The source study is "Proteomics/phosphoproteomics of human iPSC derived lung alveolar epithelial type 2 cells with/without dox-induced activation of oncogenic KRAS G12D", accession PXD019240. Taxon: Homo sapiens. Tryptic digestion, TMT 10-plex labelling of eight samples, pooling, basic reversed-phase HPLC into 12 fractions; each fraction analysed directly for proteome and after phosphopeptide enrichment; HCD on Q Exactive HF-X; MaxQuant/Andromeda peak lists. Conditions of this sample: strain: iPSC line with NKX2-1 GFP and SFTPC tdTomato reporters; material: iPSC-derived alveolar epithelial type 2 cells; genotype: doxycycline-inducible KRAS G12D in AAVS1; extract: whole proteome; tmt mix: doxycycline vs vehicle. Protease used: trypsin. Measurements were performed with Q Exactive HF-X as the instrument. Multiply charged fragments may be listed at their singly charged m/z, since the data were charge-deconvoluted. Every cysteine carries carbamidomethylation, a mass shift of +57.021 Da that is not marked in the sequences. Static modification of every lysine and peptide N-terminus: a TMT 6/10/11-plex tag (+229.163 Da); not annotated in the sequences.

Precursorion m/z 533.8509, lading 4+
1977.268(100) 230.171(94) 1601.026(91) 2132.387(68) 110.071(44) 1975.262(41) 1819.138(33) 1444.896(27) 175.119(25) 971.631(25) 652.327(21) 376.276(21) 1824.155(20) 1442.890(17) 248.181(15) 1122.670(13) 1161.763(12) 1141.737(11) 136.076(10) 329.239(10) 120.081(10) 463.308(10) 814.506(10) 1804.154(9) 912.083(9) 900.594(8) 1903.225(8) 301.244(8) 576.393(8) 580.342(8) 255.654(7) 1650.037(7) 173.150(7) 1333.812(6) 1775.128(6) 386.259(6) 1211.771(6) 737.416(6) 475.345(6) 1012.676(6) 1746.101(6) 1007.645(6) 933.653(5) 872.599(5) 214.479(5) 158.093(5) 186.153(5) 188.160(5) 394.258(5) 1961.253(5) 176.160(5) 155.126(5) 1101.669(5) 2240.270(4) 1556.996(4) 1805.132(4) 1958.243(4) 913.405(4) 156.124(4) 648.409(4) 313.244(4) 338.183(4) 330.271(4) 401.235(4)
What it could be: {"VLKGDVEKLSK": "highly likely"}
PTMs: only the fixed ones | Precursor error: -0.3 ppm | Explained intensity: 29% | Protein match: Actin-related protein 2 (ACTR2, P61160) | Species: Homo sapiens
Peak annotations: 230.171 [intact tag], 301.244 [a1], 329.239 [b1], 376.276 [y1], 463.308 [y2], 576.393 [y3], 933.653 [y4], 971.631 [b5], 1161.763 [y6], 1333.812 [y8], 1556.996 [b8], 1804.154 [y10], 2132.387 [precursor]